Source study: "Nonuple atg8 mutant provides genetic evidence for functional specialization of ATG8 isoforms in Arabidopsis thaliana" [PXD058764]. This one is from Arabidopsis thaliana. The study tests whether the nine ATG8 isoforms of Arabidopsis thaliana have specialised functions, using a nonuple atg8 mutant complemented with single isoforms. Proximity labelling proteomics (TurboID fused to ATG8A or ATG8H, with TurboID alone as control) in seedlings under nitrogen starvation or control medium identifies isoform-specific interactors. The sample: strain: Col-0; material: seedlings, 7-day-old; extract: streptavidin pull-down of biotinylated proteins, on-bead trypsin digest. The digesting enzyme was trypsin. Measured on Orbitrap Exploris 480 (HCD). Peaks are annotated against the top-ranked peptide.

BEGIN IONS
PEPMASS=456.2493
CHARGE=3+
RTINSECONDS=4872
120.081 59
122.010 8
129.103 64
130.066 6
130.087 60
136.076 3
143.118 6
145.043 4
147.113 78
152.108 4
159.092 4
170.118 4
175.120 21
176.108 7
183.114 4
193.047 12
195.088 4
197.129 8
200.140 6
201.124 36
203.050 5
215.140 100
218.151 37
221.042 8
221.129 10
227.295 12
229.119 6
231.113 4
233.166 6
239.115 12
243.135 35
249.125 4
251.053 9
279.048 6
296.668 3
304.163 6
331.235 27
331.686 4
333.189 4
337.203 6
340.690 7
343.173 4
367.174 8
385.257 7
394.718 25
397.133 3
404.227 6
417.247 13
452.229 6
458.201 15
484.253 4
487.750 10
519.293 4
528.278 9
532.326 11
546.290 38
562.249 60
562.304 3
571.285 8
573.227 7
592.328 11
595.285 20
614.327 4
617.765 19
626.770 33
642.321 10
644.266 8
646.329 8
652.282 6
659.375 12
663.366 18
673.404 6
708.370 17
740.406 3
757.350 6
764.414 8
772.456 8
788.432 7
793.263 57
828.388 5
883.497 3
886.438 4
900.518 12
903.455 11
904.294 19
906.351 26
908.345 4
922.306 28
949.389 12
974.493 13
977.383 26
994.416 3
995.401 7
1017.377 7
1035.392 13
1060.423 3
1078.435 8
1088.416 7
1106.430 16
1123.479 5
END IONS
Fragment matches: 175.120 y1, 304.163 y2, 417.247 y3, 546.290 y4, 659.375 y5, 772.456 y6, 900.518 y7, 519.293 y8 2+, 229.119 b2, 595.285 b5, 708.370 b6, 528.278 y4-H2O, 883.497 y7-NH3, 201.124 a2
Assignment: DLTHQLIELER (prob. 90%)
Error: +0.6 ppm; Matched intensity: 14%; Cleavages seen: 9 of 10; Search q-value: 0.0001; Residues the ladder does not order: D1-L2